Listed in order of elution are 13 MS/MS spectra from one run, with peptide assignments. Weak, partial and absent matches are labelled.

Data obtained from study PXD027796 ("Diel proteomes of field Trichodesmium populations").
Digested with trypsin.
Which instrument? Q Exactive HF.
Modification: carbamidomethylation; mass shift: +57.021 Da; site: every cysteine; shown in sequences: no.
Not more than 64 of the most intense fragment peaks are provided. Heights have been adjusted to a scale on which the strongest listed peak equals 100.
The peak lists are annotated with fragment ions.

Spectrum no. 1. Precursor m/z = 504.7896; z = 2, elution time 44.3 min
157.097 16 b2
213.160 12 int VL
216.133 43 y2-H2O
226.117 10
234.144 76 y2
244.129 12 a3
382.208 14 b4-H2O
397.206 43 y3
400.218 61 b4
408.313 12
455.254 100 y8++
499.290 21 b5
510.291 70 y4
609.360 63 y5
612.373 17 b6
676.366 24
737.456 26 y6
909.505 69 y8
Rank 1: VGDKVLYSK
Probability: 0.99
Precursor mass error: -0.5 ppm; Bond coverage: 7 of 8; Precursor neutral mass: 1007.565 Da

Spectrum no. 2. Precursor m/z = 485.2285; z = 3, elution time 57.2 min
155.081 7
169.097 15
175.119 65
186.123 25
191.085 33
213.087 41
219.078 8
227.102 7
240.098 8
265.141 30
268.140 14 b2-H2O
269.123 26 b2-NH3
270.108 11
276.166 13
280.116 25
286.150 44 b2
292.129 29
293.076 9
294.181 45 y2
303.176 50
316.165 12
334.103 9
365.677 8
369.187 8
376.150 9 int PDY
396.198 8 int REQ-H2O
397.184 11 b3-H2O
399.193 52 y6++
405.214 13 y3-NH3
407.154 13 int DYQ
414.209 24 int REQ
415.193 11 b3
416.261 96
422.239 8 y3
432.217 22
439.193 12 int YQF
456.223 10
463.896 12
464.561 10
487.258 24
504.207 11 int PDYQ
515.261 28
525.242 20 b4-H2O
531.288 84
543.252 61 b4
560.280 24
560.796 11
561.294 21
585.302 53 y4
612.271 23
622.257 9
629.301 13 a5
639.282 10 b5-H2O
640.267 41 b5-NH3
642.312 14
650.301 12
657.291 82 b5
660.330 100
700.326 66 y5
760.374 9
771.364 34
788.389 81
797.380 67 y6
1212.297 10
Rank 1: EREQNPDYQFK
Probability: 0.99
Precursor mass error: +0.2 ppm; Bond coverage: 8 of 10; Precursor neutral mass: 1452.664 Da

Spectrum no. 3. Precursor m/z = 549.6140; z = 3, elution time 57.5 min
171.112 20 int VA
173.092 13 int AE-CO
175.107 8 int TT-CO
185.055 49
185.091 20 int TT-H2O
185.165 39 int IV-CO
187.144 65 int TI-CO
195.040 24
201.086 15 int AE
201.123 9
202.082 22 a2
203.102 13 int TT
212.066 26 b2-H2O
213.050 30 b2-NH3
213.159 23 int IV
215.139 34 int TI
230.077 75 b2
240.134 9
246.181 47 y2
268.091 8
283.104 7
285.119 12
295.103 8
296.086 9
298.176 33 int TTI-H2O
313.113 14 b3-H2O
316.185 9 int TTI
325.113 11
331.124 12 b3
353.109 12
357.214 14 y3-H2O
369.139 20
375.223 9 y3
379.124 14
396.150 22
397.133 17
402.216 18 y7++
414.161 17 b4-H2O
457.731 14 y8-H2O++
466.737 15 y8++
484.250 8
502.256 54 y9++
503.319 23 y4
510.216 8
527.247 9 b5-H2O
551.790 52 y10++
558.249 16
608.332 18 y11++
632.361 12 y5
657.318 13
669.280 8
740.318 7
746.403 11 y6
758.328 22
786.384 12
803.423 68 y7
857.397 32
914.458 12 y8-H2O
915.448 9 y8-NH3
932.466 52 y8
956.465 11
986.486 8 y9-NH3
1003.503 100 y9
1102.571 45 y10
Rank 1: DNTTIVAEGNEKEVK
Probability: 0.99
Precursor mass error: +2.6 ppm; Bond coverage: 12 of 14; Precursor neutral mass: 1645.820 Da

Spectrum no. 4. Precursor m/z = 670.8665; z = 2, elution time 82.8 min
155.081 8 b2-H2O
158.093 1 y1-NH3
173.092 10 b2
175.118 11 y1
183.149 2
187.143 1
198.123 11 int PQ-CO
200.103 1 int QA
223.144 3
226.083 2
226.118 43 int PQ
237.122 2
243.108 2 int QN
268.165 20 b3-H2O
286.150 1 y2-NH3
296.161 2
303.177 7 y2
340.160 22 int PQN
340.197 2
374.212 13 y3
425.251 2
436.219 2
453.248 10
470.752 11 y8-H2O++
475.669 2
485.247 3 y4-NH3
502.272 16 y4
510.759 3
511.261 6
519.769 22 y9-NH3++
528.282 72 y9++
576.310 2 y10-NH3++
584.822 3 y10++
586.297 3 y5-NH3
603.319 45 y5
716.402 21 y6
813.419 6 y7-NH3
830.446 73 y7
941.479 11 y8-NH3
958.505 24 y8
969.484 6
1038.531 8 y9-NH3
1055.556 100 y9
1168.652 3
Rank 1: ATLPQNLTQAQR
Probability: 0.99
Precursor mass error: -1.8 ppm; Bond coverage: 10 of 11; Precursor neutral mass: 1339.718 Da

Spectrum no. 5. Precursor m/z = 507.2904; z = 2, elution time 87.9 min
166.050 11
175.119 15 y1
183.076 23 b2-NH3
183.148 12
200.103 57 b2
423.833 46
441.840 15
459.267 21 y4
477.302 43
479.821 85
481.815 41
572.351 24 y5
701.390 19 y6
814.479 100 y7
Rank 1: AQLELGQVR
Probability: 0.99
Precursor mass error: -0.3 ppm; Bond coverage: 5 of 8; Precursor neutral mass: 1012.566 Da

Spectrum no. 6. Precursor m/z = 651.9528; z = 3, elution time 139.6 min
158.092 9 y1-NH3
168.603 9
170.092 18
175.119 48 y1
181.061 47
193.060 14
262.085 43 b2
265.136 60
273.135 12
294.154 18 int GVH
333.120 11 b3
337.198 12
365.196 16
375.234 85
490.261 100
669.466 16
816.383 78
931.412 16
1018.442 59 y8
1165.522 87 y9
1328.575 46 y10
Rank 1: NM(ox)AGVHYFTDYYDSVR
Probability: 0.90
Precursor mass error: +0.1 ppm; Bond coverage: 6 of 15; Precursor neutral mass: 1952.837 Da

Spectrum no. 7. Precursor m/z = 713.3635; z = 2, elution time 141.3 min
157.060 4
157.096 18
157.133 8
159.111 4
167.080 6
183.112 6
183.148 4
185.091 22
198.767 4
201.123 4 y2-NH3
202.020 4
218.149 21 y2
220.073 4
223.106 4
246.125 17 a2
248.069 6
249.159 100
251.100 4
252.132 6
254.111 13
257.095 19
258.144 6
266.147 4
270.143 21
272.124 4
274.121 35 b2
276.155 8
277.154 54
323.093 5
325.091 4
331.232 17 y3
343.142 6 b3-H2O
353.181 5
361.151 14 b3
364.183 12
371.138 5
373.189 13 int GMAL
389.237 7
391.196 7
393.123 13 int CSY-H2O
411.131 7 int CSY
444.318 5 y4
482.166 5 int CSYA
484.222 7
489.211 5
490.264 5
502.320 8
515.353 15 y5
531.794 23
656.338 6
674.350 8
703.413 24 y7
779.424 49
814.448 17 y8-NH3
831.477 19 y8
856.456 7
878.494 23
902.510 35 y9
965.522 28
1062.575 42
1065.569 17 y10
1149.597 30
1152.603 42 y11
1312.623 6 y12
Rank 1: ICSYAQGMALIAK
Probability: 0.99
Precursor mass error: -2.2 ppm; Bond coverage: 10 of 12; Precursor neutral mass: 1424.712 Da
Probable second peptide in the scan: YLSPSVGGYLIEK/2 at m/z 713.38, with y2 276.16, b2 277.15, b3 364.18, y3 389.24, y4 502.32, y7 779.42, y8 878.49, y9 965.52, y10 1062.58

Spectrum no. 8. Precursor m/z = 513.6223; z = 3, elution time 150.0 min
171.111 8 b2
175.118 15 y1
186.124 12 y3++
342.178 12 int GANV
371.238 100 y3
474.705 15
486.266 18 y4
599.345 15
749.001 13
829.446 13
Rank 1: GLGANVIVTEVDPVR
Probability: 0.90
Precursor mass error: -0.9 ppm; Bond coverage: 4 of 14; Precursor neutral mass: 1537.845 Da

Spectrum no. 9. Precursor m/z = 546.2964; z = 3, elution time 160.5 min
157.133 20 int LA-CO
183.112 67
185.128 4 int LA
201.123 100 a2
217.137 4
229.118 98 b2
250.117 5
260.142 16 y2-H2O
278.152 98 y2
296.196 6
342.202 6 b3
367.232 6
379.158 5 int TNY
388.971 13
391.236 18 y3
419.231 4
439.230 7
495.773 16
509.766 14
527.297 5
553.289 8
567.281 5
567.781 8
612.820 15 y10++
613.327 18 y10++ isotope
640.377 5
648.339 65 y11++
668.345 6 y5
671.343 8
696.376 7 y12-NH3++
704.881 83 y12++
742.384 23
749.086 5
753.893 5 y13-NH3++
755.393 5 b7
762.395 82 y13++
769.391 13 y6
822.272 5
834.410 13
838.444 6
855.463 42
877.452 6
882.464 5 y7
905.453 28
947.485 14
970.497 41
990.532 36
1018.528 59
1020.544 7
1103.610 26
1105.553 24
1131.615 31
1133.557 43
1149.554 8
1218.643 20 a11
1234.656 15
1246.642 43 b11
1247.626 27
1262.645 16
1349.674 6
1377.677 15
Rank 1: LDLAGRELTNYLMK
Probability: 0.99
Precursor mass error: +1.2 ppm; Bond coverage: 9 of 13; Precursor neutral mass: 1635.867 Da

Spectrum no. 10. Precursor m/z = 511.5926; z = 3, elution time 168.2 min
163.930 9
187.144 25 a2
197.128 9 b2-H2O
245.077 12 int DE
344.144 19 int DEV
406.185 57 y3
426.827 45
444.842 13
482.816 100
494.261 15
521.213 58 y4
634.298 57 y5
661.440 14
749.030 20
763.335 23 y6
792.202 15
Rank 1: TIDEVLVEIDACR
Probability: 0.90
Precursor mass error: +0.5 ppm; Bond coverage: 4 of 12; Precursor neutral mass: 1531.756 Da

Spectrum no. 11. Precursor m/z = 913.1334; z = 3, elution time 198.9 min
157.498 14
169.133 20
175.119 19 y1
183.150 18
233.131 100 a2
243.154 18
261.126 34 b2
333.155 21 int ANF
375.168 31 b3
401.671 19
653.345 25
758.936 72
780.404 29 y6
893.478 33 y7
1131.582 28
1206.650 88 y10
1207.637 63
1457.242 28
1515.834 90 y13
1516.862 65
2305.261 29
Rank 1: M(ox)INANFLADTDPLVAEIIQKEYGR
Probability: 0.75
Next best: M(ox)INANFLADTDPLVAELIQKEYGR (prob. 0.10)
Leucine and isoleucine cannot be told apart here.
Precursor neutral mass: 2736.378 Da

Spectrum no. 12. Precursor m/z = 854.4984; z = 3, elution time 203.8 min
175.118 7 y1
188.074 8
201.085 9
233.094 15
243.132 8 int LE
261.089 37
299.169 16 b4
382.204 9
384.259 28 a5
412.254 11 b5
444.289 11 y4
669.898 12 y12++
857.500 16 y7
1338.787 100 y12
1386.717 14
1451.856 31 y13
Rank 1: AGLGLLEGAQTVLPLASIYHLGLVR
Probability: 0.45
Next best: AGLGLLEGAQTVLPLASIYHLGIVR (prob. 0.45)
Leucine and isoleucine cannot be told apart here.
Precursor neutral mass: 2560.473 Da

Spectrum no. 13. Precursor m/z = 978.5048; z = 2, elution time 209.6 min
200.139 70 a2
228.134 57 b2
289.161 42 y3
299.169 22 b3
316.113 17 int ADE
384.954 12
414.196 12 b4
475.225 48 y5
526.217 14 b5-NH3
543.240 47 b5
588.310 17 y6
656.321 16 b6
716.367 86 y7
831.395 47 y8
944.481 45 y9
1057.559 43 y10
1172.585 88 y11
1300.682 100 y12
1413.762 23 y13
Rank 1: NLADEIKDLLDQLGEGGR
Probability: 0.99
Precursor mass error: -0.5 ppm; Bond coverage: 13 of 17; Precursor neutral mass: 1954.995 Da